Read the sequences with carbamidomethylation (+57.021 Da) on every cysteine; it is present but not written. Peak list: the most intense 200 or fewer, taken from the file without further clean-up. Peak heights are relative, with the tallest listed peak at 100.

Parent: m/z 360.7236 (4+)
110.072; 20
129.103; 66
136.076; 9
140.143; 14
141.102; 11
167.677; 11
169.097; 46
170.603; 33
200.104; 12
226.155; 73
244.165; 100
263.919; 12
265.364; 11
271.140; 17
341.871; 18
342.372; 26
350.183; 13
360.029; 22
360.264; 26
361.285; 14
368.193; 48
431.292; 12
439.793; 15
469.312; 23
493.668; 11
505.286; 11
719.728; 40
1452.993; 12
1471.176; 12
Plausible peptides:
* QAAPPPPALKPKPK - 0.90
Mods: none | Monoisotopic mass: 1438.8660 Da | Error: -0.5 ppm | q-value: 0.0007
Fragment annotation:
244.165	y(2) +PK
469.312	y(4) +PK
439.793	y(8) 2+
200.104	b(2) +QA
271.140	b(3) +A
368.193	b(4) +P
129.103	y(1)-H2O
226.155	y(2)-H2O
350.183	b(4)-H2O

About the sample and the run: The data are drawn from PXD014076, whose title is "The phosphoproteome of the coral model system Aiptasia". The sample was obtained from Exaiptasia diaphana. Recorded for this sample: material: whole anemones; extract: TiO2 phosphopeptide enrichment after high pH fractionation. Enzymatic digestion was performed using trypsin. Processing: isotope clusters collapsed and converted to charge 1; other peaks left as measured.